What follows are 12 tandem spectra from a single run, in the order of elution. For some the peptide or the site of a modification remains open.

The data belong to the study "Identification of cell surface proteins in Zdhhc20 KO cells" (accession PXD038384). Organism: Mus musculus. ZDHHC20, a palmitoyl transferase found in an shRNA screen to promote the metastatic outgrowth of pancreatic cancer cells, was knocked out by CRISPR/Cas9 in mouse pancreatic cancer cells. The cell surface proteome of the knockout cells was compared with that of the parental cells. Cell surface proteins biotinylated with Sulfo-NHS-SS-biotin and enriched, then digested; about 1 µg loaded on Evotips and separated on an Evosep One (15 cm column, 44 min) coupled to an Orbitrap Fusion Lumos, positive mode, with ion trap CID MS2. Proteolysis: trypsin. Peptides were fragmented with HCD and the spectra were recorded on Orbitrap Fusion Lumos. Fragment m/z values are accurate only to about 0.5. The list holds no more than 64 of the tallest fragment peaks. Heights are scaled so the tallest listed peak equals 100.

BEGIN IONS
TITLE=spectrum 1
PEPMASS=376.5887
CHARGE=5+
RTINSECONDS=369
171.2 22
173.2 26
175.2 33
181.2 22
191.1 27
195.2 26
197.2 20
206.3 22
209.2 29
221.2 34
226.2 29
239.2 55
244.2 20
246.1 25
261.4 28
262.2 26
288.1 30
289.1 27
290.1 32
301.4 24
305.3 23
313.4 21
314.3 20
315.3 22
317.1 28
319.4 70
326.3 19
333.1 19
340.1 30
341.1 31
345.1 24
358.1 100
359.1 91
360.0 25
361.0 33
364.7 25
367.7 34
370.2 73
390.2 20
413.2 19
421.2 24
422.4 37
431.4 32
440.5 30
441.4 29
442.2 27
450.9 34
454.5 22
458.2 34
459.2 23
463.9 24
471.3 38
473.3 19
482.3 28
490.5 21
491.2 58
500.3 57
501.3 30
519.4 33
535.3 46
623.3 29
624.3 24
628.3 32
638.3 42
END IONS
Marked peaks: {"262.2": "y2", "491.2": "y5", "628.3": "y6", "450.9": "y9(2+)", "500.3": "y10(2+)", "239.2": "b2", "340.1": "b3", "440.5": "b8(2+)", "244.2": "y2-18", "473.3": "y5-18", "221.2": "b2-18", "421.2": "b4-18", "535.3": "b5-18"}
Leading candidate: THTVNKPTVGSQHGDGDK at M+1 99%
Mods: none; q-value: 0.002; Stretches of unproven order: T1-H2, V4-T8, G10-Q12, G14-G16, D17-K18

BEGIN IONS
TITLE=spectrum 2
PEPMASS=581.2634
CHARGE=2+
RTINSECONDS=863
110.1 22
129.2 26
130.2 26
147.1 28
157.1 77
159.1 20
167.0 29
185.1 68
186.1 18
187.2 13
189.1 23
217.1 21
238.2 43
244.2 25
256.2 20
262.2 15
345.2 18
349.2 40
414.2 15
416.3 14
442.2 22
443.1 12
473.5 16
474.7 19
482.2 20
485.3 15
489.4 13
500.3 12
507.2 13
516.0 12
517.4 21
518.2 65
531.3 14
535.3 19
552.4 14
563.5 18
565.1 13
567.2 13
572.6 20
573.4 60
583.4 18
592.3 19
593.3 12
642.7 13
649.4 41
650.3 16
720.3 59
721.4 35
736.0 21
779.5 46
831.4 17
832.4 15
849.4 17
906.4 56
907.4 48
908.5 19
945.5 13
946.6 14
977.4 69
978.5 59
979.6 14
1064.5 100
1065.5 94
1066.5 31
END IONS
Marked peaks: {"147.1": "y1", "262.2": "y2", "349.2": "y3", "535.3": "y4", "592.3": "y5", "649.4": "y6", "720.3": "y7", "849.4": "y8", "906.4": "y9", "977.4": "y10", "489.4": "y10(2+)", "1064.5": "y11", "185.1": "b2", "256.2": "b3", "442.2": "b5", "129.2": "y1-18", "518.2": "y4-17", "831.4": "y8-18", "167.0": "b2-18", "238.2": "b3-18", "552.4": "b7-18", "157.1": "a2", "414.2": "a5", "485.3": "a6", "572.6": "precursor-18(2+)", "159.1": "imm. W", "650.3": "y6 isotope", "721.4": "y7 isotope"}
Leading candidate: PSAGEAGGWSDK 99%
Mods: none; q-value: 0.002; Stretches of unproven order: none

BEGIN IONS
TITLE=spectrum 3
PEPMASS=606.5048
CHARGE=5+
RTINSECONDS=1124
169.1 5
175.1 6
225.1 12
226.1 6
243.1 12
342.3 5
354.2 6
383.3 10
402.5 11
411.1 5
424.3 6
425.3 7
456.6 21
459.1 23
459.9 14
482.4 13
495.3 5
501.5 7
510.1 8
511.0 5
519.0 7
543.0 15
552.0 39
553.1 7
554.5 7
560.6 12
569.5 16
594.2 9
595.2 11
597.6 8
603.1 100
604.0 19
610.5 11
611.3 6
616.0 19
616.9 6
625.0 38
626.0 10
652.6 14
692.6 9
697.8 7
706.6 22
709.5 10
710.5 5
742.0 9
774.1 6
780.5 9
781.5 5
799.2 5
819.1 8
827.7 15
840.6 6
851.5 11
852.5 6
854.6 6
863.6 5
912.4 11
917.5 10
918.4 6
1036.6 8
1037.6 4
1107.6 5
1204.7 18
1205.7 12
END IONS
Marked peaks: {"175.1": "y1", "383.3": "y3", "482.4": "y4", "595.2": "y5", "709.5": "y6", "780.5": "y7", "851.5": "y8", "1036.6": "y10", "519.0": "y10(2+)", "1107.6": "y11", "554.5": "y11(2+)", "1204.7": "y12", "652.6": "y13(2+)", "594.2": "y18(3+)", "225.1": "b2", "424.3": "b8(2+)", "560.6": "b11(2+)", "625.0": "b12(2+)", "706.6": "b13(2+)", "742.0": "b14(2+)", "799.2": "b15(2+)", "827.7": "b16(2+)", "912.4": "b18(2+)", "552.0": "b16(3+) or b5", "710.5": "y6 isotope", "781.5": "y7 isotope", "852.5": "y8 isotope", "1037.6": "y10 isotope", "1205.7": "y12 isotope"}
Leading candidate: SHNVNSHAATTQYANGAVPAGQAANIVAHR at M+1 85% / SHNVNSHAATTQYAN[Deamidated]GAVPAGQAANIVAHR 10%
Mods: none; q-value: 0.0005; Stretches of unproven order: S1-H2, N3-A8, A9-T11, G21-Q22, A28-H29

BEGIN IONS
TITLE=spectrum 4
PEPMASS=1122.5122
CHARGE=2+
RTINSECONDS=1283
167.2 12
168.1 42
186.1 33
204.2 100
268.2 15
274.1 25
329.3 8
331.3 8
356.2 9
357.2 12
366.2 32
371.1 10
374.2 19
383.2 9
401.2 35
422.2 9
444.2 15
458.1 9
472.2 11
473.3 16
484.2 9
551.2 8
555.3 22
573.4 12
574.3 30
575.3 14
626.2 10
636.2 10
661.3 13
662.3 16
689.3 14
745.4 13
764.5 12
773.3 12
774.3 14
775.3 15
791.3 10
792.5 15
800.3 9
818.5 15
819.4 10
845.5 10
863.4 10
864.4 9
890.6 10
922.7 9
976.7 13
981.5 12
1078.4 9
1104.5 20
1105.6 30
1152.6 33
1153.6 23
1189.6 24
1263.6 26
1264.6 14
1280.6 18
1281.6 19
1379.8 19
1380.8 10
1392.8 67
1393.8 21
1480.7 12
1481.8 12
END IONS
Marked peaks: {"374.2": "y3", "473.3": "y4", "574.3": "y5", "689.3": "y6", "818.5": "y7", "981.5": "y8", "1152.6": "y10", "1280.6": "y11", "1379.8": "y12", "1480.7": "y13", "976.7": "y18(2+)", "356.2": "y3-18", "357.2": "y3-17", "1263.6": "y11-17", "274.1": "b3-18", "371.1": "b4-18", "458.1": "b5-18", "575.3": "y5 isotope", "819.4": "y7 isotope", "1153.6": "y10 isotope", "1264.6": "y11-17 isotope", "1380.8": "y12 isotope", "1481.8": "y13 isotope"}
Leading candidate: CSTPSTDATVQGNYEDTVQVK at M+1 99%
Mods: none; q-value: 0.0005; Stretches of unproven order: C1-T3, P4-A8, G12-N13, Q19-K21

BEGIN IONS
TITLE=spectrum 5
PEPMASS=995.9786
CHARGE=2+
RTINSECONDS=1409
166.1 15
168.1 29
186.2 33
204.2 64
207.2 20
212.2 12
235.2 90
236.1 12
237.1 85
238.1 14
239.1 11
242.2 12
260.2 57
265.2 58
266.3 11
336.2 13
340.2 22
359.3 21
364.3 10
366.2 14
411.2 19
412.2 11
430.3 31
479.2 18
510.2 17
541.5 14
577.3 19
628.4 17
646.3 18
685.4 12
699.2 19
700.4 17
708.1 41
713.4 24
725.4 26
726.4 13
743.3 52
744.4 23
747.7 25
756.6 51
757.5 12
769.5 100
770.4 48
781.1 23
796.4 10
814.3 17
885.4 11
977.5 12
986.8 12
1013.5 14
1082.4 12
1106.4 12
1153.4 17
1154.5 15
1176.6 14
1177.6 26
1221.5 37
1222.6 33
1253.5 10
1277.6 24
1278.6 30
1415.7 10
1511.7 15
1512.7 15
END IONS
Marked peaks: {"260.2": "y2", "359.3": "y3", "430.3": "y4", "769.5": "y7", "1013.5": "y9", "1176.6": "y10", "1277.6": "y11", "708.1": "y12(2+)", "1511.7": "y13", "756.6": "y13(2+)", "265.2": "b2", "364.3": "b3", "479.2": "b4", "713.4": "b6", "814.3": "b7", "977.5": "b8", "1106.4": "b9", "1221.5": "b10", "781.1": "b13(2+)", "242.2": "y2-18", "796.4": "b7-18", "1415.7": "b12-17", "237.1": "a2", "336.2": "a3", "685.4": "a6", "986.8": "precursor-18(2+)", "770.4": "y7 isotope", "1222.6": "b10 isotope", "1512.7": "y13 isotope"}
Leading candidate: TYVDPHTYEDPNQAVLK at M+1 40% / TYVDPHTYEDPNQ[Deamidated]AVLK 30% / TYVDPHTYEDPN[Deamidated]QAVLK 15%

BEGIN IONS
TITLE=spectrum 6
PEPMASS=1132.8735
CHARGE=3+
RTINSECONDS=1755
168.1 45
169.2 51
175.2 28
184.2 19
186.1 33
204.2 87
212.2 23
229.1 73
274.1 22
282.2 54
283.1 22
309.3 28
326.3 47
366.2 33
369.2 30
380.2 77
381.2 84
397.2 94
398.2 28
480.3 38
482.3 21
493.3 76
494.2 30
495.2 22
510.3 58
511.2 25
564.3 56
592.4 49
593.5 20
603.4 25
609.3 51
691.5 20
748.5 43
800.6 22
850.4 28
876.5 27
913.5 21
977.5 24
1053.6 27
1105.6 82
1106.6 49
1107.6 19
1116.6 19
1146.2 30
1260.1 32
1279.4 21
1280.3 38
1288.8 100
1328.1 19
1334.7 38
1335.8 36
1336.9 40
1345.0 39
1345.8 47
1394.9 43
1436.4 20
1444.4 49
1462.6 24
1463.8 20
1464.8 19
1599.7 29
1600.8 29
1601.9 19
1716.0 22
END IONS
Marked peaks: {"175.2": "y1", "493.3": "y4", "564.3": "y5", "748.5": "y7", "876.5": "y8", "977.5": "y9", "1105.6": "y11", "1334.7": "y13", "1462.6": "y14", "1599.7": "y15", "800.6": "y15(2+)", "1260.1": "y23(2+)", "1288.8": "y24(2+)", "1345.0": "y25(2+)", "1394.9": "y26(2+)", "1444.4": "y27(2+)", "229.1": "b2", "326.3": "b3", "397.2": "b4", "510.3": "b5", "609.3": "b6", "380.2": "b4-17", "592.4": "b6-17", "691.5": "b7-17", "482.3": "a5", "398.2": "b4 isotope", "494.2": "y4 isotope", "511.2": "b5 isotope", "593.5": "b6-17 isotope", "1106.6": "y11 isotope", "1335.8": "y13 isotope", "1463.8": "y14 isotope", "1600.8": "y15 isotope"}
Leading candidate: NNPAIVVIGNN[Deamidated]GQINYDHQNDGATQALASCQR 30% / NNPAIVVIGNNGQIN[Deamidated]YDHQNDGATQALASCQR 25% / NNPAIVVIGNNGQINYDHQ[Deamidated]NDGATQALASCQR 15% / NNPAIVVIGNNGQINYDHQN[Deamidated]DGATQALASCQR 15%

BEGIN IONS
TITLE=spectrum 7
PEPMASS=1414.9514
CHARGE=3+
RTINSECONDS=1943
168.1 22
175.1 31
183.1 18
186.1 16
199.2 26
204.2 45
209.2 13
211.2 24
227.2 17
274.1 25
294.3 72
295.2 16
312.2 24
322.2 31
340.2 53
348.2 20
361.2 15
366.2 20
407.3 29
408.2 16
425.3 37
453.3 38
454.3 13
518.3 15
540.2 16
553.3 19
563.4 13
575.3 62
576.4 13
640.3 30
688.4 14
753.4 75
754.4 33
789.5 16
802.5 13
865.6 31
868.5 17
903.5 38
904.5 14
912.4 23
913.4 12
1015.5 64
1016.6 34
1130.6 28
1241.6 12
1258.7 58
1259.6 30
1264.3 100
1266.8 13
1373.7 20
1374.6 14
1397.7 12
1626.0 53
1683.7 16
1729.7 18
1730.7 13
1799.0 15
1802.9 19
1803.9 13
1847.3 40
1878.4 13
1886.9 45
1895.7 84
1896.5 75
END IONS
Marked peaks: {"175.1": "y1", "312.2": "y2", "425.3": "y3", "553.3": "y4", "640.3": "y5", "753.4": "y6", "868.5": "y7", "1015.5": "y8", "1130.6": "y9", "1258.7": "y10", "1373.7": "y11", "1802.9": "y16", "1626.0": "y27(2+)", "1683.7": "y28(2+)", "1895.7": "y32(2+)", "227.2": "b2", "340.2": "b3", "453.3": "b4", "789.5": "b14(2+)", "407.3": "y3-18", "1241.6": "y10-17", "322.2": "b3-18", "199.2": "a2", "454.3": "b4 isotope", "754.4": "y6 isotope", "1016.6": "y8 isotope", "1259.6": "y10 isotope", "1374.6": "y11 isotope", "1803.9": "y16 isotope"}
Leading candidate: EPLLPPDDDTRDNVYYYDEEGGGEEDQDFDLSQLHR at M+1 35% / EPLLPPDDDTRDNVYYYDEEGGGEEDQ[Deamidated]DFDLSQLHR 30% / EPLLPPDDDTRDN[Deamidated]VYYYDEEGGGEEDQDFDLSQLHR 10%

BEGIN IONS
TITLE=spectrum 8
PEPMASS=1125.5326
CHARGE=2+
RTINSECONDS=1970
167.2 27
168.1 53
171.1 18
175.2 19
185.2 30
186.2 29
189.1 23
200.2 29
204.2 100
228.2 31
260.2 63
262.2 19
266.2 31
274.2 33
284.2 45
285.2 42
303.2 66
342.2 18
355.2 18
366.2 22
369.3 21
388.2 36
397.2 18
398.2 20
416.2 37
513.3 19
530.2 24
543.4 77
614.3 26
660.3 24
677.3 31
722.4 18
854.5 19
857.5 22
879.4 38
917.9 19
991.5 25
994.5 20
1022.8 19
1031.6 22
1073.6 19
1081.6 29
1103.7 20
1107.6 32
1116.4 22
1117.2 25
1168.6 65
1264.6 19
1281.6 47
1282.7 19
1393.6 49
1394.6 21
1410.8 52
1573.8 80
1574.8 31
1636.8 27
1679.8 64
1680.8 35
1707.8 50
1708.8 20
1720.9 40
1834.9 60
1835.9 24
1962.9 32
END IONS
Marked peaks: {"260.2": "y2", "543.4": "y5", "614.3": "y6", "857.5": "y8", "994.5": "y9", "1081.6": "y10", "1168.6": "y11", "1281.6": "y12", "1410.8": "y13", "1573.8": "y14", "1720.9": "y15", "1834.9": "y16", "917.9": "y16(2+)", "1031.6": "y18(2+)", "189.1": "b2", "303.2": "b3", "416.2": "b4", "530.2": "b5", "677.3": "b6", "1393.6": "b12", "1636.8": "b14", "1707.8": "b15", "1264.6": "y12-17", "171.1": "b2-18", "398.2": "b4-18", "513.3": "b5-17", "660.3": "b6-17", "1116.4": "precursor-18(2+)", "1282.7": "y12 isotope", "1394.6": "b12 isotope", "1574.8": "y14 isotope", "1708.8": "b15 isotope", "1835.9": "y16 isotope"}
Leading candidate: STNINFYEISSDENAPSVIK plus a sodium ion in place of a proton (+21.982 Da), site not determined 90%

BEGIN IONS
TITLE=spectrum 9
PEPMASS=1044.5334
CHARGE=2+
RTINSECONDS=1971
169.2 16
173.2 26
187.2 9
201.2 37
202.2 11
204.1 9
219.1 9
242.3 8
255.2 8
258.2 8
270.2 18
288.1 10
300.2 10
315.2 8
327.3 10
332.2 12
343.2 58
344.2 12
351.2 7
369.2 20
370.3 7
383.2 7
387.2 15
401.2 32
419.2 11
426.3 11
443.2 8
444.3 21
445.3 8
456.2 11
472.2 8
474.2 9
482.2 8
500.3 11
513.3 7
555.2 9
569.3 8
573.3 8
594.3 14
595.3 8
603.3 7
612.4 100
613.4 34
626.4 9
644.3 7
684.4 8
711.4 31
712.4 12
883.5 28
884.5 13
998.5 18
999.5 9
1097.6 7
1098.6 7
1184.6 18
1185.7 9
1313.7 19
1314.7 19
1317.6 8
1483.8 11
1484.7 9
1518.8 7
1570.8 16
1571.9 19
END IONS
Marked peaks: {"343.2": "y3", "444.3": "y4", "612.4": "y6", "711.4": "y7", "883.5": "y9", "998.5": "y10", "1097.6": "y11", "1184.6": "y12", "1313.7": "y13", "1483.8": "y15", "1570.8": "y16", "201.2": "b2", "332.2": "b3", "419.2": "b4", "426.3": "y4-18", "594.3": "y6-18", "401.2": "b4-18", "500.3": "b5-18", "644.3": "b7-18", "173.2": "a2", "445.3": "y4 isotope", "613.4": "y6 isotope", "712.4": "y7 isotope", "884.5": "y9 isotope", "999.5": "y10 isotope", "1185.7": "y12 isotope", "1314.7": "y13 isotope", "1484.7": "y15 isotope"}
Leading candidate: SLMSVSGIESVN[Deamidated]GDVPATPVK 95%
Mods: deamidation on N12; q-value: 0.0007; Stretches of unproven order: S1-L2, G7-I8, G13-D14, P16-A17, P19-K21

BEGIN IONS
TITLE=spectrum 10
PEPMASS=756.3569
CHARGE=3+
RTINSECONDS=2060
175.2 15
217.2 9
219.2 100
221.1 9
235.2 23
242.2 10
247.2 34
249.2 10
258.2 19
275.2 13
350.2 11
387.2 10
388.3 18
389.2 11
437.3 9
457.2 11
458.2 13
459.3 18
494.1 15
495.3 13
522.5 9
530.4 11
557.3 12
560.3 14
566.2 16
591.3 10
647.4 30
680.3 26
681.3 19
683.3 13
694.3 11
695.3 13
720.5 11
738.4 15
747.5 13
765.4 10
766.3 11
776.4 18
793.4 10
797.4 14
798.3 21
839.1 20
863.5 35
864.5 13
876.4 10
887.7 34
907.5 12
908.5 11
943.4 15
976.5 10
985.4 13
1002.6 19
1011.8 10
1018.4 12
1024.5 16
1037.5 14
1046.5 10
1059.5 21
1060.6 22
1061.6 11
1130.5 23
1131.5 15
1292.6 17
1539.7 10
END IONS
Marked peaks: {"175.2": "y1", "437.3": "y3", "219.2": "y3(2+)", "566.2": "y4", "793.4": "y6", "907.5": "y7", "560.3": "y13(3+)", "1002.6": "b8", "1046.5": "b17(2+)", "776.4": "y6-17", "458.2": "b4-18", "985.4": "b8-17", "1037.5": "b17-18(2+)", "680.3": "y5 or b11(2+)"}
Leading candidate: ECDQLRQEVEENLNEVYR at M+1 85%
Mods: none; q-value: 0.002; Stretches of unproven order: E1-L5, R6-E8, V9-E11, L13-N14, V16-Y17

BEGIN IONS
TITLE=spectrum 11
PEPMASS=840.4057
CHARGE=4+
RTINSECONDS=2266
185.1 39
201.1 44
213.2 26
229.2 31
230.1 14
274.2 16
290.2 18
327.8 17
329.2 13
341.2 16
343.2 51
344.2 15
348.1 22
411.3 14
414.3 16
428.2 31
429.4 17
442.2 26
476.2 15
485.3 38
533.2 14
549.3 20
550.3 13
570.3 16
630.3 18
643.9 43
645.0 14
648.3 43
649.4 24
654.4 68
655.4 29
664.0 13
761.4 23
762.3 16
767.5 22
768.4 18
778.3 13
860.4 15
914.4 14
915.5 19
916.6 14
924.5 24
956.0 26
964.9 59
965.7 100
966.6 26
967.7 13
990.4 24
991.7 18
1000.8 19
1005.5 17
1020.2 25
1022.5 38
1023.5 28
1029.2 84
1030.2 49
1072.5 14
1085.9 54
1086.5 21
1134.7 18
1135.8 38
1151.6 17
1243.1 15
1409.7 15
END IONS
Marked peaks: {"348.1": "y4", "485.3": "y5", "648.3": "y6", "924.5": "y8", "1151.6": "y11", "964.9": "y18(2+)", "643.9": "y18(3+)", "1000.8": "y19(2+)", "1029.2": "y20(2+)", "1085.9": "y21(2+)", "915.5": "y26(3+)", "229.2": "b2", "343.2": "b3", "442.2": "b4", "990.4": "b9", "274.2": "y3-17", "630.3": "y6-18", "1005.5": "y9-18", "956.0": "y18-18(2+)", "1072.5": "b10-17", "201.1": "a2", "414.3": "a4", "761.4": "y7 or b7", "649.4": "y6 isotope"}
Leading candidate: DLNVDGFNDVVIGAPLEDDHAGAVYIYHGSGK at M+1 80%

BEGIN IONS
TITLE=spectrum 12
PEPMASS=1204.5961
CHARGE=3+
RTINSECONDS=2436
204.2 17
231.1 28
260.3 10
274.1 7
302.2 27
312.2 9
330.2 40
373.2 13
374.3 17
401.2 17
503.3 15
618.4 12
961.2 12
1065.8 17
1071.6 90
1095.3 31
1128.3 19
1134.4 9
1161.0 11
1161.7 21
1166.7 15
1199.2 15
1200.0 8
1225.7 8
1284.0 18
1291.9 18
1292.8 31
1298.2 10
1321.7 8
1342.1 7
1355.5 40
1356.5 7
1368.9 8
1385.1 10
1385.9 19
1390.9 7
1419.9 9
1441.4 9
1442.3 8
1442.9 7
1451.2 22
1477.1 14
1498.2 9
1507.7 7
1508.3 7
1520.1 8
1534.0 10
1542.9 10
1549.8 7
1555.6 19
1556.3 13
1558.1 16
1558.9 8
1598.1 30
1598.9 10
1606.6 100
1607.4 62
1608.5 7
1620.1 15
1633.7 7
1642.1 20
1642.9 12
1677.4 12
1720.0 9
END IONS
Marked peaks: {"260.3": "y2", "374.3": "y3", "503.3": "y4", "618.4": "y5", "1342.1": "y23(2+)", "1385.1": "y24(2+)", "1451.2": "y25(2+)", "1507.7": "y26(2+)", "1558.1": "y27(2+)", "1606.6": "y28(2+)", "1071.6": "y28(3+)", "1642.1": "y29(2+)", "1128.3": "y30(3+)", "1166.7": "y31(3+)", "231.1": "b2", "330.2": "b3", "401.2": "b4", "1225.7": "b22(2+)", "1441.4": "b26(2+)", "1555.6": "b28(2+)", "1620.1": "b29(2+)", "312.2": "b3-18", "302.2": "a3", "373.2": "a4", "1642.9": "a15", "1095.3": "y29(3+) or b20-17(2+)", "1498.2": "b27(2+) or y26-18(2+)"}
Leading candidate: N[Deamidated]DVAPTLMSVPQYRPRPANPDEIGNFIDENLK 85%
Mods: deamidation on N1; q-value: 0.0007; Stretches of unproven order: V10-E22, I23-F26, L31-K32